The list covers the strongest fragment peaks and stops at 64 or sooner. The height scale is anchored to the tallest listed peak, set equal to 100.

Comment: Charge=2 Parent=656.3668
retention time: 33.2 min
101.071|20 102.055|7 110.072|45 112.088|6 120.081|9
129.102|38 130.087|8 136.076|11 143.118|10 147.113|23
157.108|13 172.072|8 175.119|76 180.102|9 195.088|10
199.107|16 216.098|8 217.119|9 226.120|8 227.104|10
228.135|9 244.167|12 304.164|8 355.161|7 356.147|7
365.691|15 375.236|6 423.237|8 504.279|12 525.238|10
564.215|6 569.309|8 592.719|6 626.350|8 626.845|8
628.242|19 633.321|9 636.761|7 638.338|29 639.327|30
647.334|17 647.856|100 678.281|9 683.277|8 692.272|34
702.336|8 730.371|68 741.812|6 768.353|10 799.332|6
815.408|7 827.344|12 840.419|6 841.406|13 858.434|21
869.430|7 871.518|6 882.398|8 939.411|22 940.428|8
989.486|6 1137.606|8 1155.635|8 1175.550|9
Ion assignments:
immonium E: 102.055
immonium H: 110.072
immonium R-NH3: 112.088
immonium F: 120.081
y1-H2O: 157.108
y1: 175.119
internal GVA: 228.135
y2: 304.164
b10^2: 569.309
precursor-NH3^2: 647.856
y5: 702.336
y6: 815.408
b8: 871.518
b10: 1137.606
y10: 1155.635
Likeliest peptide: RGVALIFNHER
Confidence in the match: 98%
Runners-up: n/a
Chemical formula: C58H94N20O15
Calculated mass: 1310.7208 Da
Mass error: -1.3 ppm
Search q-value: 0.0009
Measured neutral mass: 1310.719 Da
Residues the ladder does not order: G2-L5, F7-N8

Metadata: The analysed material came from Mus musculus. The sample: strain: C57BL/6; material: jejunum enterocytes. Proteolysis: trypsin. Which fragmentation method? HCD.